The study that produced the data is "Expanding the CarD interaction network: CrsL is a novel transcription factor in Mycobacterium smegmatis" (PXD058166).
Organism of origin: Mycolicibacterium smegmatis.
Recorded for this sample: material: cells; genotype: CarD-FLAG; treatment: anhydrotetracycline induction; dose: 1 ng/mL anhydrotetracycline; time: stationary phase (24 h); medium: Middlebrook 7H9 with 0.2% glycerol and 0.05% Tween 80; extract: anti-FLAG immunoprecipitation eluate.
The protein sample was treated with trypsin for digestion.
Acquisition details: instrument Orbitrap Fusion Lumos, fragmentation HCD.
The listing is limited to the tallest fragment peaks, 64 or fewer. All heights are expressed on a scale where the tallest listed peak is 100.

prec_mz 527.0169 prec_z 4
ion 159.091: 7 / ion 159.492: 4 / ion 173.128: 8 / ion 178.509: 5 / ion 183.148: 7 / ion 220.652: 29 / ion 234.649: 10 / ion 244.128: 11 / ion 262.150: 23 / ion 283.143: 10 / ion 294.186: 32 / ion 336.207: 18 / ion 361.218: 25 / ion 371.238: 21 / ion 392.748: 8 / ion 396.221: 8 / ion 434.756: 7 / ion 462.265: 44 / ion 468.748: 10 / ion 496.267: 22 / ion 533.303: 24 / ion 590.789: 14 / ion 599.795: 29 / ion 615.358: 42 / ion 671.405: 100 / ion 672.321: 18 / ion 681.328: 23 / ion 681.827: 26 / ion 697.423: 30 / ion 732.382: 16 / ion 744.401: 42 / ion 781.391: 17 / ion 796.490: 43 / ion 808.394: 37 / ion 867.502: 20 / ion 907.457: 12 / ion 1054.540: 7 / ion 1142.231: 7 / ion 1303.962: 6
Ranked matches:
1. IRTPFEYFDKGSMATVSR, probability 0.99
Formula: C94H145N25O28S
Theoretical neutral mass: 2104.0412 Da
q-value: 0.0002
Protein: NADH:ubiquinone reductase (non-electrogenic) (ndh, A0QYD6)
Position in protein: 355-372
Precursor neutral mass: 2104.038 Da
Peak annotations: [(234.65, "b4++"), (244.13, "int. DK"), (262.15, "y2"), (361.22, "y3"), (371.24, "b3"), (462.27, "y4"), (468.75, "y9++"), (533.30, "y5"), (590.79, "y11-H2O++"), (599.80, "y11++"), (615.36, "b5"), (672.32, "y12-H2O++"), (681.33, "y12++"), (681.83, "y12++ isotope"), (744.40, "b6"), (808.39, "y8"), (907.46, "b7"), (1054.54, "b8")]